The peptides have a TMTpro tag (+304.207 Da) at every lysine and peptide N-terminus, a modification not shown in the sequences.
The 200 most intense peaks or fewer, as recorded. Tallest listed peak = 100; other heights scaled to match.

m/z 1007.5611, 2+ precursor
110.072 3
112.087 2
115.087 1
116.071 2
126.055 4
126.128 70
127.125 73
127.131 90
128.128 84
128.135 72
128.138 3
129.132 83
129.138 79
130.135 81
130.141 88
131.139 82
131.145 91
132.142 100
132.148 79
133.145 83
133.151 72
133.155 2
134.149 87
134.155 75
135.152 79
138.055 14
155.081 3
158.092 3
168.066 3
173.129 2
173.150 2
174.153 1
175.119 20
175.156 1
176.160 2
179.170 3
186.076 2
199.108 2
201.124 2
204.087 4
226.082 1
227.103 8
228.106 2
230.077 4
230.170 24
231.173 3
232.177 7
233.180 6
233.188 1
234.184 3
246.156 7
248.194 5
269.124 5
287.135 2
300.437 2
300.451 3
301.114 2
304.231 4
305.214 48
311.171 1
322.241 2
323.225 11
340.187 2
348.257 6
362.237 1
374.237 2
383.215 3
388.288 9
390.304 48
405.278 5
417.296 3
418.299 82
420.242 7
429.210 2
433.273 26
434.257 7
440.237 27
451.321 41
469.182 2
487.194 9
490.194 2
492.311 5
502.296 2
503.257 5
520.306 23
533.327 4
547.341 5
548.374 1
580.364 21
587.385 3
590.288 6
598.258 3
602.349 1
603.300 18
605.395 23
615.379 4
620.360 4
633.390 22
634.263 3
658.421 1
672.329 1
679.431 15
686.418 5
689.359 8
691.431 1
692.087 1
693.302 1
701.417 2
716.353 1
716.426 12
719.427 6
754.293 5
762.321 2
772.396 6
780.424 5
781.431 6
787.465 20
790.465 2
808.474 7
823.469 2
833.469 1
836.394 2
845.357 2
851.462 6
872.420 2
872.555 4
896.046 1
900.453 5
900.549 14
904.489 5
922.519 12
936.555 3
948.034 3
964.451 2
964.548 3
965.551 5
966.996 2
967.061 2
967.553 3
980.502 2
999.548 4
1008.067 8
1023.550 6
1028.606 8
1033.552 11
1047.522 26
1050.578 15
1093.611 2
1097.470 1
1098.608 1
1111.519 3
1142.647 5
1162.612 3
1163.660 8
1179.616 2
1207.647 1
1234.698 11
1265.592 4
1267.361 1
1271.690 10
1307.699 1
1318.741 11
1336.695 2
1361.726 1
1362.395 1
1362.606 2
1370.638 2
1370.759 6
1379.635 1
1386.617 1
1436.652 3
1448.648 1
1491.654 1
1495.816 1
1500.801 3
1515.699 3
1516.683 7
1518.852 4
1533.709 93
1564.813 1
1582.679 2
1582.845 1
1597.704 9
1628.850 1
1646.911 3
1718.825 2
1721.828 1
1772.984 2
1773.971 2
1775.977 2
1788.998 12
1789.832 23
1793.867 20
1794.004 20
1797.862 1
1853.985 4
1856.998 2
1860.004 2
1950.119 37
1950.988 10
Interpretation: QSIM(ox)AIQNEVEK [almost certain, 99%]
Mods: oxidation on M4; Elemental formula: C74[13C]14H150N18[15N]4O28S; Monoisotopic mass: 2013.1062 Da; Explained intensity: 68%; Species: Homo sapiens
Ions assigned: 126.13: reporter | 127.13: reporter | 127.13: reporter | 128.13: reporter | 128.14: reporter | 128.14: reporter | 129.13: reporter | 129.14: reporter | 130.14: reporter | 130.14: reporter | 131.14: reporter | 131.15: reporter | 132.14: reporter | 132.15: reporter | 133.15: reporter | 133.15: reporter | 133.16: reporter | 134.15: reporter | 134.16: reporter | 135.15: reporter | 305.21: intact tag | 405.28: a1 | 433.27: b1 | 451.32: y1 | 492.31: a2 | 502.30: b2-H2O | 520.31: b2 | 580.36: y2 | 605.40: a3 | 615.38: b3-H2O | 633.39: b3 | 679.43: y3 | 716.43: b4-CH4SO | 780.42: b4 | 787.47: b5-CH4SO | 790.47: y4-H2O | 808.47: y4 | 823.47: a5 | 851.46: b5 | 900.55: b6-CH4SO | 922.52: y5 | 936.56: a6 | 964.55: b6 | 1028.61: b7-CH4SO | 1033.55: y6-NH3 | 1050.58: y6 | 1142.65: b8-CH4SO | 1163.66: y7 | 1234.70: y8 | 1271.69: b9-CH4SO | 1370.76: b10-CH4SO | 1564.81: y11-NH3

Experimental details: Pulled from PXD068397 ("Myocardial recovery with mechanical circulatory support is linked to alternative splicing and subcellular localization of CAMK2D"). This sample is of Homo sapiens origin. The protease here was trypsin. The spectra were recorded on Q Exactive HF-X. Peaks come from MaxQuant's processed lists, in which most multiply charged fragments are given as 1+.